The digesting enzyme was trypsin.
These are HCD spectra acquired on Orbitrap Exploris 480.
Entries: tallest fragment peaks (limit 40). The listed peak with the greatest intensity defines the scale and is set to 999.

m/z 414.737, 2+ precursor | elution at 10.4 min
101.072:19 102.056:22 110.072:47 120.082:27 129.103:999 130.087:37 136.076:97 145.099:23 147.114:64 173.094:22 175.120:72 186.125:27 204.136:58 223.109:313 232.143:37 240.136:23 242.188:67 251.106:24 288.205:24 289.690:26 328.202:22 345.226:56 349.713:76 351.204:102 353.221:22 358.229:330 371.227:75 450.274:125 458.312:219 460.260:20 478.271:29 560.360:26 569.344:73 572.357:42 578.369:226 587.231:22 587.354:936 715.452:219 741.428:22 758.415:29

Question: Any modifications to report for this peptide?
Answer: No modification to report.

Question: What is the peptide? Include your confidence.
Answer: SYKVFGK
Assignment confidence: near certain

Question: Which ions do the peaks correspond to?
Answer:
129.10,y1-H2O
223.11,a2
578.37,y5
450.27,y4
351.20,y3
136.08,immonium Y
147.11,y1
204.14,y2
130.09,y1-NH3
478.27,b4
186.13,y2-H2O
120.08,immonium F
289.69,y5++
251.11,b2
741.43,y6
460.26,b4-H2O

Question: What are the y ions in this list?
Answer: y1, y2, y3, y4, y5 and y6.

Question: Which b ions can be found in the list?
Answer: b2 and b4.